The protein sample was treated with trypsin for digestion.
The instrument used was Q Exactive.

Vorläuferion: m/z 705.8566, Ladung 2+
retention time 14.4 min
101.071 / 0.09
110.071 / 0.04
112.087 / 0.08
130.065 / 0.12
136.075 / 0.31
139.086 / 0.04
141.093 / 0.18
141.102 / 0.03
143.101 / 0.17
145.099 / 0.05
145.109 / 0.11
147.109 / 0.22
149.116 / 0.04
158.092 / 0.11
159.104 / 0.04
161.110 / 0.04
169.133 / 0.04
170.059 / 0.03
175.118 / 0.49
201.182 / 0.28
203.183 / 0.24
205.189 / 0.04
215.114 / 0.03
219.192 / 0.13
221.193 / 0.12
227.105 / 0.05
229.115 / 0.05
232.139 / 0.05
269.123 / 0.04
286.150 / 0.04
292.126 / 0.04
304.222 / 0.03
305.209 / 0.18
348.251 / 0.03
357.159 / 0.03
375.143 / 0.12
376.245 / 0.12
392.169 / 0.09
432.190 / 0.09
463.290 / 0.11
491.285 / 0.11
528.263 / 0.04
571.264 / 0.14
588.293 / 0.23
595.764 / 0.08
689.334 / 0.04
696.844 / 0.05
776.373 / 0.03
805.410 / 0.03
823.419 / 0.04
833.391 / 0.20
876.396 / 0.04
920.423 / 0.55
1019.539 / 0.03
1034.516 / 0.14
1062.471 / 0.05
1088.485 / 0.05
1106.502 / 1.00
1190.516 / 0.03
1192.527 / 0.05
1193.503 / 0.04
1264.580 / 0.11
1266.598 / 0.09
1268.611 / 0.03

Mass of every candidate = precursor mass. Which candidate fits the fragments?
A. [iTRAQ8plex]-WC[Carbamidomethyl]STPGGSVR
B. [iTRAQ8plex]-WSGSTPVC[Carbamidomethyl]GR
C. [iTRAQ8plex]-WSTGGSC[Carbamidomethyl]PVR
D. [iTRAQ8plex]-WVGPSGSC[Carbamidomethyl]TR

The peptide is [iTRAQ8plex]-WSGSTPVC[Carbamidomethyl]GR (B). Matched b and y ions stand at 3 for A, 11 for B, 4 for C and 3 for D.

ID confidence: 99%
Interpreted peaks:
112.09  R-17 immonium
158.09  y(1)-17
175.12  y(1)
215.11  y(2)-17
232.14  y(2)
305.21  intact tag
357.16  int PVC[Carbamidomethyl]
375.14  y(3)-17
392.17  y(3)
463.29  a(1)
491.29  b(1)
571.26  y(5)-17
588.29  y(5)
689.33  y(6)
696.84  precursor-18^2+
776.37  y(7)
805.41  b(5)-18
823.42  b(5)
833.39  y(8)
920.42  y(9)
1019.54  b(7)